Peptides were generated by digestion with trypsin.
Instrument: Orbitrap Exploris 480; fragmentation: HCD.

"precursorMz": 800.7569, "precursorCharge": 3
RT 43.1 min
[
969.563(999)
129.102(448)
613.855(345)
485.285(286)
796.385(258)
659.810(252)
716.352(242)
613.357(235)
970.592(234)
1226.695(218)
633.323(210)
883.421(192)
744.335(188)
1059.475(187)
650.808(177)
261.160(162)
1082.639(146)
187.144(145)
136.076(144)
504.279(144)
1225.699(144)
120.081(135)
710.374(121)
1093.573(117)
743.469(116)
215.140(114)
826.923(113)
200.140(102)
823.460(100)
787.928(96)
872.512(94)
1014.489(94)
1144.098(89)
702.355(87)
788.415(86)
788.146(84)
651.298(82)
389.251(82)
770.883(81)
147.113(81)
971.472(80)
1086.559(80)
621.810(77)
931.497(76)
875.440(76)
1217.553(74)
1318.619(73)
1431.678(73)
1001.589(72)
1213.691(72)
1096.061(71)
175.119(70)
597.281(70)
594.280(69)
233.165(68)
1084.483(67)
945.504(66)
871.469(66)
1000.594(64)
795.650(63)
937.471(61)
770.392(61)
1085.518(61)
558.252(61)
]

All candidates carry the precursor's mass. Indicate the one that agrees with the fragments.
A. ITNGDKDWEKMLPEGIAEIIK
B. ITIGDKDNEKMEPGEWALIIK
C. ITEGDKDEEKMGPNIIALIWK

ITNGDKDWEKMLPEGIAEIIK (A). The b and y ion matches total 17 for A, 8 for B and 6 for C.

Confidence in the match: 0.99
Labelled peaks: 129.102 y1-H2O, 147.113 y1, 187.144 y3++, 215.140 b2, 485.285 y9++, 650.808 b11-H2O++, 651.298 b11-NH3++, 659.810 b11++, 716.352 b12++, 743.469 y7, 872.512 y8, 969.563 y9, 1014.489 b18++, 1059.475 b9, 1082.639 y10, 1093.573 y19++, 1144.098 y20++, 1213.691 y11, 1318.619 b11, 1431.678 b12